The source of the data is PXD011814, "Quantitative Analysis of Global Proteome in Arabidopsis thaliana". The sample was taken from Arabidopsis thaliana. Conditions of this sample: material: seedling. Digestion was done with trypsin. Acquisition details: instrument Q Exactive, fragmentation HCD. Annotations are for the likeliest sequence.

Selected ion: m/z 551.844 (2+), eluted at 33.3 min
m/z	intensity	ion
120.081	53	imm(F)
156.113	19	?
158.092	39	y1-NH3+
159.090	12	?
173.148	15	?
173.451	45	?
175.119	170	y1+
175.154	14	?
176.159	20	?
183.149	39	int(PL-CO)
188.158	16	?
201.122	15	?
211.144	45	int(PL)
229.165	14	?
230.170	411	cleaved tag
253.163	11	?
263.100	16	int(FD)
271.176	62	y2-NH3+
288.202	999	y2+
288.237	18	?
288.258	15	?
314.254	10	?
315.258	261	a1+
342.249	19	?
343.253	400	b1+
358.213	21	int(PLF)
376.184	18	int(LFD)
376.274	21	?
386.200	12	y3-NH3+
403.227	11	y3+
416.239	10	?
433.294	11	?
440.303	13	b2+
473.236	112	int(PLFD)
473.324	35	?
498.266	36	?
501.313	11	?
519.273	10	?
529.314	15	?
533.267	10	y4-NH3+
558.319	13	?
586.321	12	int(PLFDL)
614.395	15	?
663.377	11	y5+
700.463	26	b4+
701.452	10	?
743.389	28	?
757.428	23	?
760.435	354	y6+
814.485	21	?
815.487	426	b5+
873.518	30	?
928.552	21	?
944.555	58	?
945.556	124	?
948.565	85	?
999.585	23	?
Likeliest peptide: [+229.1629]-IPLFDLR
ID confidence: 90%
Formula: C50[13C]4H88N11[15N]O12 | Calculated monoisotopic mass: 1101.6749 Da | Cleavages seen: 5 of 6 | Protein match: Alpha/beta-Hydrolases superfamily protein (MXI10.2, F4KA67) | Position in protein: 248-254 | Protein's organism: Arabidopsis thaliana | Order not shown by the fragments: L3-F4